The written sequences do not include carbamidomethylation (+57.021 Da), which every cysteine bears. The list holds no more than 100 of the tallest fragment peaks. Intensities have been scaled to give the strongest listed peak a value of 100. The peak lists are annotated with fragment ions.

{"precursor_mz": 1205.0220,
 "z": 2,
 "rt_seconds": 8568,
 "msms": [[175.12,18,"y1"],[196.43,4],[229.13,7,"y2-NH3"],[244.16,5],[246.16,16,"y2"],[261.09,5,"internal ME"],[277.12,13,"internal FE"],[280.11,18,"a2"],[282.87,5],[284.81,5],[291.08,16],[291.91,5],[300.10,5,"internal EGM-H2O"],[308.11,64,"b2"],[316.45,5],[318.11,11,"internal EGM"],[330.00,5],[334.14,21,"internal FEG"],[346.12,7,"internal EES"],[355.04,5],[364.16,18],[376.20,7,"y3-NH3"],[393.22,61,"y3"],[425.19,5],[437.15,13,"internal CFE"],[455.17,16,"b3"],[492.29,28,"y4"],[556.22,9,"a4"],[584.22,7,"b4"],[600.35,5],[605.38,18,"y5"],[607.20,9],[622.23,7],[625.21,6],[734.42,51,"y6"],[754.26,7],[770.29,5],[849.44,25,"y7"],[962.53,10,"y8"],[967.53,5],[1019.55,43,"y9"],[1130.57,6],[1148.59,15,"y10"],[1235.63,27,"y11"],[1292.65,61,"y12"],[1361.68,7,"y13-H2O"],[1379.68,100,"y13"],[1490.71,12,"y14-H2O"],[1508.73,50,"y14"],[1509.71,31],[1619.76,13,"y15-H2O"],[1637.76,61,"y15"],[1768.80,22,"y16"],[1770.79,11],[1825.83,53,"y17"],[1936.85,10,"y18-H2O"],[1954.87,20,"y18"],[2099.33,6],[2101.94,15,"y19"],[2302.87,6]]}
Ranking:
1. FCFEGMEESGSEGLDELVFAR, confident, 99%
Mass error: -0.3 ppm; Matched intensity: 84%; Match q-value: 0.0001; Protein's organism: Sparus aurata; Residues the ladder does not order: F1-C2

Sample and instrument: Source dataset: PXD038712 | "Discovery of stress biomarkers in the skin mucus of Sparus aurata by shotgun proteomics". Source species: Sparus aurata. Sample conditions: material: skin mucus; treatment: hypoxia. Cleaved with trypsin. For these measurements the instrument was Q Exactive.